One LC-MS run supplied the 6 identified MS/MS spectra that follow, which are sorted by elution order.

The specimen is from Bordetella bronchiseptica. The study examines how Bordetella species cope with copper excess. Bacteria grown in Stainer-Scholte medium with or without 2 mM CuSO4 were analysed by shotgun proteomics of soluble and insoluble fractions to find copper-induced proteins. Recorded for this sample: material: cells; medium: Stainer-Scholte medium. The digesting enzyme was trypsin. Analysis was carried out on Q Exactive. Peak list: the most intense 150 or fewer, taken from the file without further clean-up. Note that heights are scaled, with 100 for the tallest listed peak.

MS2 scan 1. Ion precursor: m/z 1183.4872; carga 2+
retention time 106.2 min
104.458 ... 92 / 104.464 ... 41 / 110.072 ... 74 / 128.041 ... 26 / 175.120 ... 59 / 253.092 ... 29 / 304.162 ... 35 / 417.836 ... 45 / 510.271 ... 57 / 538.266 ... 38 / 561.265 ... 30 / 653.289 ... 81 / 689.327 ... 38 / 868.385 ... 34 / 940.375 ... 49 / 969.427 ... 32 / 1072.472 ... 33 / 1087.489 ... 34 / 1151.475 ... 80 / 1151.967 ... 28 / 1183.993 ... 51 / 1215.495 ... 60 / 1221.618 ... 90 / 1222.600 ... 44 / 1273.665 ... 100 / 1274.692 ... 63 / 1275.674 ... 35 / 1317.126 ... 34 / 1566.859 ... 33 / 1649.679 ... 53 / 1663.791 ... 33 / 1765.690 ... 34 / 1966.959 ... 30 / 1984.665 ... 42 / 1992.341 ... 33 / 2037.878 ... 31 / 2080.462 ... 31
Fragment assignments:
175.120 y1
304.162 y2
561.265 y4
689.327 y5
1151.475 y8
538.266 b5
653.289 b6
868.385 b9
969.427 b10
1215.495 b12
1087.489 y8-CH4SO
1649.679 y14-CH4SO
510.271 a5
110.072 immonium H
Potential peptides:
  LGETHDGSATMDWM[Oxidation]EQEQER (probable)
Modified residues: oxidation on M14
Precursor error: +0.5 ppm
Stretches of unproven order: L1-H5, G7-A9, M11-D12, W13-E15, E17-Q18

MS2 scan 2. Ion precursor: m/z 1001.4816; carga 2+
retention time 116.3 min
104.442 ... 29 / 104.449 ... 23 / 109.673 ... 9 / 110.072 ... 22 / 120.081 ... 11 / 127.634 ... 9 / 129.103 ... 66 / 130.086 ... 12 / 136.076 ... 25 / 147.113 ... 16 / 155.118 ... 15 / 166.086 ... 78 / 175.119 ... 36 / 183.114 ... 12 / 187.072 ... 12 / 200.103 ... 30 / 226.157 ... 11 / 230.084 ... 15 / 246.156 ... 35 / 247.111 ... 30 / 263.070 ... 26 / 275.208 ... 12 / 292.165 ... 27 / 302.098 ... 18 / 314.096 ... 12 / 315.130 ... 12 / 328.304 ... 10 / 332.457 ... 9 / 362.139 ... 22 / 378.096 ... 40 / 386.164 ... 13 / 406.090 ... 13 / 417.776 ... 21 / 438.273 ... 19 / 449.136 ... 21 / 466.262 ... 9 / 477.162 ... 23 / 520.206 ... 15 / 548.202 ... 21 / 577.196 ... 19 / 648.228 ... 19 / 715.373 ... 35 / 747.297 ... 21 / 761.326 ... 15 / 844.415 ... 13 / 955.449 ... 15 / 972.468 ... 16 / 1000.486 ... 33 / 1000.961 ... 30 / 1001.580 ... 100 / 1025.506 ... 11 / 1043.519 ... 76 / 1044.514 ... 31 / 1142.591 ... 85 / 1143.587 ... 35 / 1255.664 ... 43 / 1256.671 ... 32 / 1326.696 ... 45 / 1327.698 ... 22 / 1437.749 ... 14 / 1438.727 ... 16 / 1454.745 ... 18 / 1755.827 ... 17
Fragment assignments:
147.113 y1
275.208 y2
438.273 y3
715.373 y6
844.415 y7
972.468 y8
1043.519 y9
1142.591 y10
1255.664 y11
1326.696 y12
1454.745 y13
1755.827 y16
247.111 b2
362.139 b3
477.162 b4
548.202 b5
747.297 b7
129.103 y1-H2O
130.086 y1-NH3
955.449 y8-NH3
1025.506 y9-H2O
1437.749 y13-NH3
183.114 b2-CH4SO
520.206 a5
187.072 internal DA
200.103 internal AQ
263.070 internal M[Oxidation]D
292.165 internal YK
302.098 internal DDA
315.130 internal DAQ
378.096 internal M[Oxidation]DD
386.164 internal DAQA
449.136 internal M[Oxidation]DDA
136.076 immonium Y
1044.514 y9 M+1
1143.587 y10 M+1
1256.671 y11 M+1
1327.698 y12 M+1
Potential peptides:
  VM[Oxidation]DDAQAIVAQEGGYYKK (confident)
Modified residues: oxidation on M2
Precursor error: -1.3 ppm
Stretches of unproven order: V1-M2, G13-Y15

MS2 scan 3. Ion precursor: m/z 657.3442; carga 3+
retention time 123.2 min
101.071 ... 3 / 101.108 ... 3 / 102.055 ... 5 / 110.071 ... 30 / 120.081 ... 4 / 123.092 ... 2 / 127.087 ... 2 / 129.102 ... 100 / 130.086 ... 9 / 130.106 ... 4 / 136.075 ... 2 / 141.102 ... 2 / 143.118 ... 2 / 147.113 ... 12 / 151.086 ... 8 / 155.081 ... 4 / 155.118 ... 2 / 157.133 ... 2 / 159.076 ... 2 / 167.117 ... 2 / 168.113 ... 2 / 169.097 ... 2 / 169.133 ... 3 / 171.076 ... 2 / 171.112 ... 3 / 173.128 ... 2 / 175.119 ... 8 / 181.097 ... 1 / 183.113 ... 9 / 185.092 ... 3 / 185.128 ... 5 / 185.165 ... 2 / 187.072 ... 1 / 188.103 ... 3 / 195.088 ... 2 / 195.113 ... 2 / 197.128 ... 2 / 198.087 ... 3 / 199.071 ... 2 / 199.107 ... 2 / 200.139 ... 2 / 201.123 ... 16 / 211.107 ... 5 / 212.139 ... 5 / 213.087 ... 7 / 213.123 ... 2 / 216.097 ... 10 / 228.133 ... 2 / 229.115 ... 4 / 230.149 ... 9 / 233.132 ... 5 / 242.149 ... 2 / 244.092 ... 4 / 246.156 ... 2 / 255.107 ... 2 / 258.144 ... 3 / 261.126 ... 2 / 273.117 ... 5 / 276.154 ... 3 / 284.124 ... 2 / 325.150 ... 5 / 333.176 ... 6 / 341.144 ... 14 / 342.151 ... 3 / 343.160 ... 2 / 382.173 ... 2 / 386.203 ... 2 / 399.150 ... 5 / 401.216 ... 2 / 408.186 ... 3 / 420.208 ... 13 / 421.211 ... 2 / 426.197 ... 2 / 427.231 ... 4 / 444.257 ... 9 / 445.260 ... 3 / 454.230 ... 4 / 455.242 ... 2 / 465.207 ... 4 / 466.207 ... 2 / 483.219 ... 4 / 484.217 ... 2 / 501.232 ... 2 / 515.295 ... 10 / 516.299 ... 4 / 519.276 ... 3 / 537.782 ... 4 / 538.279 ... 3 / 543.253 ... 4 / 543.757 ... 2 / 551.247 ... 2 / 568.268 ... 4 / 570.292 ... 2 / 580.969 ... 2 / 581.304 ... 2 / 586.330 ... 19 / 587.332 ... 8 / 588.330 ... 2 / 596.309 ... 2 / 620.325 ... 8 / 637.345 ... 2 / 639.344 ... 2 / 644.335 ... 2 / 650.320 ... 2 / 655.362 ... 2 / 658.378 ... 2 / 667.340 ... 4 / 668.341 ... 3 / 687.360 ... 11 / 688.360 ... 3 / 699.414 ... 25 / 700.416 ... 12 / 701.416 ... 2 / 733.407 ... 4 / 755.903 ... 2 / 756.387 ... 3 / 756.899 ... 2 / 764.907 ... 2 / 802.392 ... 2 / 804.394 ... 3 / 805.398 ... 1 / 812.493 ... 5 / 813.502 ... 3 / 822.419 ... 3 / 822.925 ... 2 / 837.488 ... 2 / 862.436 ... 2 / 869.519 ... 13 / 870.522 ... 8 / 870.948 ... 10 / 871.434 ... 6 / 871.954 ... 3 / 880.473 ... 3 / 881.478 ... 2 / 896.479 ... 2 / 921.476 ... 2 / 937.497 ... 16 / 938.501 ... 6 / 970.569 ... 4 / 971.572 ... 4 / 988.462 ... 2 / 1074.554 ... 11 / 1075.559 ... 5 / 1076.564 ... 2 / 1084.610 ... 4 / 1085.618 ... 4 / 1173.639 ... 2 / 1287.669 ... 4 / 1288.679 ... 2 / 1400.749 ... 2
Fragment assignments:
147.113 y1
276.154 y2
333.176 y3
420.208 y4
519.276 y5
620.325 y6
733.407 y7
880.473 y8
937.497 y9
1074.554 y10
537.782 y10++
1287.669 y12
644.335 y12++
1400.749 y13
764.907 y14++
822.419 y15++
870.948 y16++
580.969 y16+++
921.476 y17++
230.149 b2
570.292 b5
896.479 b8
129.102 y1-H2O
130.086 y1-NH3
258.144 y2-H2O
755.903 y14-H2O++
862.436 y16-NH3++
212.139 b2-H2O
213.123 b2-NH3
101.108 a1
341.144 internal PDQ
454.230 internal PDQL
455.242 internal HGFI
568.268 internal PDQLN
667.340 internal PDQLNV
101.071 immonium Q
102.055 immonium E
110.071 immonium H
120.081 immonium F
130.106 y1-H2O M+1
342.151 internal PDQ M+1
421.211 y4 M+1
538.279 y10++ M+1
581.304 y16+++ M+1
668.341 internal PDQLNV M+1
822.925 y15++ M+1
881.478 y8 M+1
938.501 y9 M+1
1075.559 y10 M+1
1076.564 y10 M+2
1288.679 y12 M+1
Potential peptides:
  KTPDQLNVHGFITVSGEK (probable)
Modified residues: none
Precursor error: -8.2 ppm
Stretches of unproven order: N7-V8
Probably mixed in: EVNTGILAAPTAR, 2+, precursor 656.86. Ions: y1 175.119, y2 246.156, b3 343.160, y4 444.257, b5 501.232, y5 515.295, y6 586.330, y7 699.414, y8 812.493, y9 869.519, y10 970.569, y11 1084.610

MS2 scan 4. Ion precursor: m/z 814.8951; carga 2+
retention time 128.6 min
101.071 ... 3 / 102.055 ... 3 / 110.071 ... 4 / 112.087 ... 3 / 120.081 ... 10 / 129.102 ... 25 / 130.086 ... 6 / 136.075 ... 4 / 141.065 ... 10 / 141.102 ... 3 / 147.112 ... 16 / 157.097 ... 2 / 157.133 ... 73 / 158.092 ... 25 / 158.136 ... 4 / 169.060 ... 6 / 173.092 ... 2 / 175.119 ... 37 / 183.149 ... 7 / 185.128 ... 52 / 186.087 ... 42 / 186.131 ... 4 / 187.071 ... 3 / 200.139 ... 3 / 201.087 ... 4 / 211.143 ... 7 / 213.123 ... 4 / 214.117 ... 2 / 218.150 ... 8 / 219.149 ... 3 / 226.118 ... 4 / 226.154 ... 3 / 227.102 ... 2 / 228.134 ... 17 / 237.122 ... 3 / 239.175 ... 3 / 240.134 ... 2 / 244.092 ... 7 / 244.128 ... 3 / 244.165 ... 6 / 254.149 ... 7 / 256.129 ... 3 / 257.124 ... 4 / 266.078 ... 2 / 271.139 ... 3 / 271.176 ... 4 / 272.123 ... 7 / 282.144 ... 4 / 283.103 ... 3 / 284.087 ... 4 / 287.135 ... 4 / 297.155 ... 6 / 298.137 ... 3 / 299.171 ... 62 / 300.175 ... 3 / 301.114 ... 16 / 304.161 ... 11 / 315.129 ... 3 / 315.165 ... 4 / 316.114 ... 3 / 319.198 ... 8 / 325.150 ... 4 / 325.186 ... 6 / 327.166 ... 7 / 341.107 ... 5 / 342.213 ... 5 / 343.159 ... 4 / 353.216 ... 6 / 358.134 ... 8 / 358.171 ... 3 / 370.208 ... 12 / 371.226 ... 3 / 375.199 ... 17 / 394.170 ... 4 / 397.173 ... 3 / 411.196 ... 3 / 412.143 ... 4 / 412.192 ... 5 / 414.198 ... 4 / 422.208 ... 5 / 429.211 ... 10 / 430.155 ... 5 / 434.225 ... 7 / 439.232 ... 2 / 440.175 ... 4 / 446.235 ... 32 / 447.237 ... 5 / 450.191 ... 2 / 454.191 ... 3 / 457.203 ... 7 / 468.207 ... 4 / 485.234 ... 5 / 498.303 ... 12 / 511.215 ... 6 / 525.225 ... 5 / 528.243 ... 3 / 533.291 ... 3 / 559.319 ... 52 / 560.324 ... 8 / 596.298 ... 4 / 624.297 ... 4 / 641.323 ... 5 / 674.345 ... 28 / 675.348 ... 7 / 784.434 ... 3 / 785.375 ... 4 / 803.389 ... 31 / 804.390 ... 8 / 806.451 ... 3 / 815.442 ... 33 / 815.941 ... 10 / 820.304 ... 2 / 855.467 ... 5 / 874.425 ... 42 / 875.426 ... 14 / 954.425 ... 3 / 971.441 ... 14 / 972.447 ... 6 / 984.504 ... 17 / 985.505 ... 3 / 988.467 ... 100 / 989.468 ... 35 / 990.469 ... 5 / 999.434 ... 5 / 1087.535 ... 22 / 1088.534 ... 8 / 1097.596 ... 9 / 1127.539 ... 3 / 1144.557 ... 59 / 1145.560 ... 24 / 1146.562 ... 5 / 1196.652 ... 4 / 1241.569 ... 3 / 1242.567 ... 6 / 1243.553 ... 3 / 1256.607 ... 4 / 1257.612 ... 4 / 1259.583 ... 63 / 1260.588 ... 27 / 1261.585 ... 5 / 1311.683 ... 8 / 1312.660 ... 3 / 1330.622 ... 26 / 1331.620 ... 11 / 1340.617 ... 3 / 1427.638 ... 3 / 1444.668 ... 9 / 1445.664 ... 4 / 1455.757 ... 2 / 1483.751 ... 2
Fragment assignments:
175.119 y1
304.161 y2
375.199 y3
446.235 y4
559.319 y5
674.345 y6
803.389 y7
874.425 y8
988.467 y9
1087.535 y10
1144.557 y11
1259.583 y12
1330.622 y13
1444.668 y14
185.128 b2
299.171 b3
370.208 b4
485.234 b5
641.323 b7
158.092 y1-NH3
287.135 y2-NH3
358.171 y3-NH3
429.211 y4-NH3
785.375 y7-H2O
971.441 y9-NH3
1127.539 y11-NH3
1241.569 y12-H2O
1242.567 y12-NH3
1427.638 y14-NH3
282.144 b3-NH3
468.207 b5-NH3
525.225 b6-NH3
624.297 b7-NH3
157.133 a2
271.176 a3
342.213 a4
129.102 internal GV-CO
157.097 internal GV
173.092 internal AE-CO
186.087 internal NA
187.071 internal AD
200.139 internal LN-CO
201.087 internal AE
214.117 internal VN
228.134 internal LN
244.092 internal ADG
271.139 internal GVN
272.123 internal DGV
301.114 internal NAD
315.129 internal NAE
316.114 internal AED
343.159 internal ADGV
358.134 internal NADG
414.198 internal LNAD
430.155 internal NAED
102.055 immonium E
112.087 immonium R-NH3
158.136 a2 M+1
186.131 b2 M+1
300.175 b3 M+1
447.237 y4 M+1
560.324 y5 M+1
675.348 y6 M+1
804.390 y7 M+1
875.426 y8 M+1
972.447 y9-NH3 M+1
989.468 y9 M+1
990.469 y9 M+2
1088.534 y10 M+1
1145.560 y11 M+1
1146.562 y11 M+2
1260.588 y12 M+1
1261.585 y12 M+2
1331.620 y13 M+1
1445.664 y14 M+1
Potential peptides:
  ALNADGVNAEDIAAER (confident)
Modified residues: none
Precursor error: -2.8 ppm
Stretches of unproven order: A1-L2

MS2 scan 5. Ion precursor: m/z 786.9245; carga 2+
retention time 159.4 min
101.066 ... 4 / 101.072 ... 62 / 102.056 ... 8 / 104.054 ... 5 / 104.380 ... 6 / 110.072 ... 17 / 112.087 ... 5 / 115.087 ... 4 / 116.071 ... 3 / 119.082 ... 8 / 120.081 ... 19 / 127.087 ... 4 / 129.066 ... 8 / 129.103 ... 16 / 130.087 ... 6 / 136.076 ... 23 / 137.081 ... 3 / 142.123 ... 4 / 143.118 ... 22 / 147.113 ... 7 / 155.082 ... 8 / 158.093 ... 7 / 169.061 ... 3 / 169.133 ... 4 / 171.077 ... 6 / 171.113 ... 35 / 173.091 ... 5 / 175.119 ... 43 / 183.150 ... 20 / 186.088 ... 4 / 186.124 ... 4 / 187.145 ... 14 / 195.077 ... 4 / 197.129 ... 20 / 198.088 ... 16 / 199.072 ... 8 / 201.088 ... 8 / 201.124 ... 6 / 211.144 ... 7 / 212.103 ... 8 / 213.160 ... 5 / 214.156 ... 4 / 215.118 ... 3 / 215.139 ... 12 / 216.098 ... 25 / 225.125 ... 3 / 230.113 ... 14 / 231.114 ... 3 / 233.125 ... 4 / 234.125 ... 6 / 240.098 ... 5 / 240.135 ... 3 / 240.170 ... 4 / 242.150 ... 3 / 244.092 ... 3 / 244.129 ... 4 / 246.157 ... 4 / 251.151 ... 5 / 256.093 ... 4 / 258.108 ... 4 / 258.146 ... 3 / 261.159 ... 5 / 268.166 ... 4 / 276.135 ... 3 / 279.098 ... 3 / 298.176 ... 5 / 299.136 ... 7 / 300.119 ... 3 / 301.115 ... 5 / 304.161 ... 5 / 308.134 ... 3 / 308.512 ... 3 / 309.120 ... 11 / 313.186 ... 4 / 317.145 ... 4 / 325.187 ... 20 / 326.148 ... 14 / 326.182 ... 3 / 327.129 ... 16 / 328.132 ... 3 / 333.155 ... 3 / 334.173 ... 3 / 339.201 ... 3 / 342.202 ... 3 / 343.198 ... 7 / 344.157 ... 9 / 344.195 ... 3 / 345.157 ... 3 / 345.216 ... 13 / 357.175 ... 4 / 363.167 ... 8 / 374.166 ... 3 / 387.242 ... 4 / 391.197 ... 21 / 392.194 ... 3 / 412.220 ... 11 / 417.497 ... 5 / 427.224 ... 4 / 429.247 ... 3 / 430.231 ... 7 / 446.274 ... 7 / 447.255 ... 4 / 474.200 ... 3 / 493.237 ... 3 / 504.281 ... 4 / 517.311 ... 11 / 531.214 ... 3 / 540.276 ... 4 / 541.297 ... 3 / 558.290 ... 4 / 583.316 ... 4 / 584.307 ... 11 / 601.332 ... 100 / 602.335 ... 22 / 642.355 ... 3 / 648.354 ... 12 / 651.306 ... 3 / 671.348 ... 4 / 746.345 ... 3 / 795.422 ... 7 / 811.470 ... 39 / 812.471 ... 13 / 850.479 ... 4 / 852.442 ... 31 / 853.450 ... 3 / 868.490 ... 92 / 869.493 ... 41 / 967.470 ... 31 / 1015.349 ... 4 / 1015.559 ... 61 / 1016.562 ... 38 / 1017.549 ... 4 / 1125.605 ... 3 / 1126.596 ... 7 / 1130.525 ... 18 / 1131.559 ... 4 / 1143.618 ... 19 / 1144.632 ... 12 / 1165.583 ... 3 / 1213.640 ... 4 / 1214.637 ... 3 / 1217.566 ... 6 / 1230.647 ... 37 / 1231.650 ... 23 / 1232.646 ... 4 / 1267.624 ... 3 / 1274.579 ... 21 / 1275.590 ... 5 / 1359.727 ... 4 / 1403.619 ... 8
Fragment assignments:
175.119 y1
304.161 y2
391.197 y3
504.281 y4
601.332 y5
811.470 y7
868.490 y8
1015.559 y9
1143.618 y10
1230.647 y11
215.139 b2
343.198 b3
430.231 b4
558.290 b5
158.093 y1-NH3
374.166 y3-NH3
583.316 y5-H2O
584.307 y5-NH3
850.479 y8-H2O
1125.605 y10-H2O
1126.596 y10-NH3
671.348 y12-NH3++
197.129 b2-H2O
325.187 b3-H2O
412.220 b4-H2O
540.276 b5-H2O
187.145 a2
127.087 internal GP-CO
155.082 internal GP
183.150 internal PI-CO
198.088 internal QS-H2O
201.124 internal IS
211.144 internal PI
212.103 internal TQ-H2O
216.098 internal QS
230.113 internal TQ
268.166 internal GPI
276.135 internal QF
298.176 internal PIS
299.136 internal TQS-H2O
317.145 internal TQS
326.148 internal QSQ-H2O
333.155 internal QFG
344.157 internal QSQ
345.157 internal SQF-H2O
363.167 internal SQF
101.072 immonium Q
102.056 immonium E
112.087 immonium R-NH3
120.081 immonium F
231.114 internal TQ M+1
602.335 y5 M+1
812.471 y7 M+1
869.493 y8 M+1
1016.562 y9 M+1
1231.650 y11 M+1
1232.646 y11 M+2
Potential peptides:
  LTQSQFGPIPISER (confident)
Modified residues: none
Precursor error: +2.3 ppm
Stretches of unproven order: L1-T2, P8-I9
Probably mixed in: VAEGSYDGFMATVAR, 2+, precursor 787.37. Ions: b2 171.113, y2 246.157, b4 357.175, y4 446.274, y5 517.311, y6 648.354, y7 795.422, y8 852.442, y9 967.470, y10 1130.525, y11 1217.566, y12 1274.579

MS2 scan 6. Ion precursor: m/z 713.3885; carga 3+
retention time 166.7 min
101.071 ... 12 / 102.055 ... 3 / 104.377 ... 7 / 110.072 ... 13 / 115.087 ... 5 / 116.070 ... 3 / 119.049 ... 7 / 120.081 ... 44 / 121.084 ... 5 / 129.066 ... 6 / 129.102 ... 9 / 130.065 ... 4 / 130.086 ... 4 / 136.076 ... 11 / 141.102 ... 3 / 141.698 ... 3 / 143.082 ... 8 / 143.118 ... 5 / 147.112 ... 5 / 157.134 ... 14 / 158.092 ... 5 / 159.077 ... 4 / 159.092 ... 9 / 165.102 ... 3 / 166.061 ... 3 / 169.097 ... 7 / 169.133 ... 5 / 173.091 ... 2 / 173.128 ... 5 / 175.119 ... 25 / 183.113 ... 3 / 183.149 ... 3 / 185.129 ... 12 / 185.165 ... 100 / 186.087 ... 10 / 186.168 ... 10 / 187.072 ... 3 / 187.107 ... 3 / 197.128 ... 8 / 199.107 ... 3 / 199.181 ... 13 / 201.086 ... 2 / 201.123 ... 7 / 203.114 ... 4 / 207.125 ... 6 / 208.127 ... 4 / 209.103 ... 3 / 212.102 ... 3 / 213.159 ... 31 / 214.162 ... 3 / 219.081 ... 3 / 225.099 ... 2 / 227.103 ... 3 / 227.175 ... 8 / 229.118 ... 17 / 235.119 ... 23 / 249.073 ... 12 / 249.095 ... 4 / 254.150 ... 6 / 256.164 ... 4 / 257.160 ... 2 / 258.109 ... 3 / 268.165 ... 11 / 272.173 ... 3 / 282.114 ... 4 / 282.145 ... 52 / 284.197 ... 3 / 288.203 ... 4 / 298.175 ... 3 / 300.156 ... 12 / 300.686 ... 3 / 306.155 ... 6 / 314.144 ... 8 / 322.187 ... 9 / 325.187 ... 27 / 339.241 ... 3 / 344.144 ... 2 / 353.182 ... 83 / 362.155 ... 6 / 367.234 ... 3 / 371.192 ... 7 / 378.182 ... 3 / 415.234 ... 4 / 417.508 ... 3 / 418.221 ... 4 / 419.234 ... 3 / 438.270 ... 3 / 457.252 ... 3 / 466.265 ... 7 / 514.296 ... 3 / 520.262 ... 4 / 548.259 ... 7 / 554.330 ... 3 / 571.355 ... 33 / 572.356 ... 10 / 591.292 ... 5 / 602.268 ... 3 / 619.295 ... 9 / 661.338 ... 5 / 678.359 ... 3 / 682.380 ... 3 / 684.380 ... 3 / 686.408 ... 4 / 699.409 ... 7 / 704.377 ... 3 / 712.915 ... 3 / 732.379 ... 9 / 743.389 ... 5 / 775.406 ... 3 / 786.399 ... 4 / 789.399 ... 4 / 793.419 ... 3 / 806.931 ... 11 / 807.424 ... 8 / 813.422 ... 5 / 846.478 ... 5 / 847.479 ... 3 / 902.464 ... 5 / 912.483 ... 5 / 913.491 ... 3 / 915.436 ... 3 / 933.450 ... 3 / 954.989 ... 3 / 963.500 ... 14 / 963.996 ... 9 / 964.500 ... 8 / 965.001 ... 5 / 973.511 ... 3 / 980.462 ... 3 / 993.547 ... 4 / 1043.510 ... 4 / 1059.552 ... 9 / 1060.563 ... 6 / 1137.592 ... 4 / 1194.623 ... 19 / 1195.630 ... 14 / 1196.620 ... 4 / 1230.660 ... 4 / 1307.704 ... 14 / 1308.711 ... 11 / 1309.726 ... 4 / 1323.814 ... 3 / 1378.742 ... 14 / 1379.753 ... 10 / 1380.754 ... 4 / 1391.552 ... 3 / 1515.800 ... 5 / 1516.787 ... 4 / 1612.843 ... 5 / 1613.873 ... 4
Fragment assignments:
175.119 y1
571.355 y5
699.409 y6
846.478 y7
993.547 y8
1137.592 y10
1194.623 y11
1307.704 y12
1378.742 y13
1515.800 y14
1612.843 y15
806.931 y15++
963.500 y19++
213.159 b2
284.197 b3
158.092 y1-NH3
257.160 y2-NH3
554.330 y5-NH3
682.380 y6-NH3
415.234 y7-NH3++
954.989 y19-NH3++
743.389 b8-NH3
775.406 b16-H2O++
973.511 b20-H2O++
185.165 a2
186.087 internal AGG
298.175 internal PTV
306.155 internal PHA
314.144 internal AGGQ
322.187 internal HAL
101.071 immonium Q
110.072 immonium H
120.081 immonium F
121.084 immonium F M+1
186.168 a2 M+1
214.162 b2 M+1
572.356 y5 M+1
847.479 y7 M+1
963.996 y19++ M+1
964.500 y19++ M+2
965.001 y19++ M+3
1195.630 y11 M+1
1308.711 y12 M+1
1379.753 y13 M+1
1380.754 y13 M+2
Potential peptides:
  VIAGGQPHALGGSFFQPTVVR (confident)
Modified residues: none
Precursor error: +0.2 ppm
Stretches of unproven order: V1-I2, G4-Q6, G12-S13, P17-V20